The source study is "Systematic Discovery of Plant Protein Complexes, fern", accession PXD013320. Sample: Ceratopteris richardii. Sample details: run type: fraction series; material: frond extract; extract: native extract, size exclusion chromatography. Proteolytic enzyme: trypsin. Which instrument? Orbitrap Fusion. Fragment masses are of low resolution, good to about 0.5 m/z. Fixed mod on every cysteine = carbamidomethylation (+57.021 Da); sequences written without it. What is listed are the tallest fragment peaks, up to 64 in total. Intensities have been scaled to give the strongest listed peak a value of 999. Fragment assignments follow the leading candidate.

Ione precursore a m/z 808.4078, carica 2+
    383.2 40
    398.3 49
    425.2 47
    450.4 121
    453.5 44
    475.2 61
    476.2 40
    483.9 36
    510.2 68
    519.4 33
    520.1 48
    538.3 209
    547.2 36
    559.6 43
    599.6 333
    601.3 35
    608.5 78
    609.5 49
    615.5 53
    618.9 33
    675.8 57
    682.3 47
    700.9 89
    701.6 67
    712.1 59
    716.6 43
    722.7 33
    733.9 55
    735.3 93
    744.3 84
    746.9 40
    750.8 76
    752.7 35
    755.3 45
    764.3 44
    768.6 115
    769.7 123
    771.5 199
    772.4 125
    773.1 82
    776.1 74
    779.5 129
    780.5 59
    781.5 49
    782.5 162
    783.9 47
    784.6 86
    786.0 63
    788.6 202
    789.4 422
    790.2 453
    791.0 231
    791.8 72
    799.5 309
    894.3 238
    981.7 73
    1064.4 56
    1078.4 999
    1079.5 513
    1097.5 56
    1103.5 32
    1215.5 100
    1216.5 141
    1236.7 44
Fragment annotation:
- b(4)-18, 383.2
- a(5), 510.2
- y(5), 519.4
- b(5)-18, 520.1
- b(5), 538.3
- y(6), 682.3
- precursor-18^2+, 799.5
- y(8), 894.3
- y(10), 1078.4
- y(10) isotope, 1079.5
- b(10), 1097.5
- y(11), 1215.5
Sequence: ITSVHPSPDYAATTR (99%)
Intensity explained: 35%; Bond coverage: 5 of 14; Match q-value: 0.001; Protein match: N-acyl-aliphatic-L-amino acid amidohydrolase (KP509_15G005100, A0A8T2T0R0); Observed mass: 1614.801 Da; Residues the ladder does not order: I1-V4, P6-S7, P8-D9, A11-R15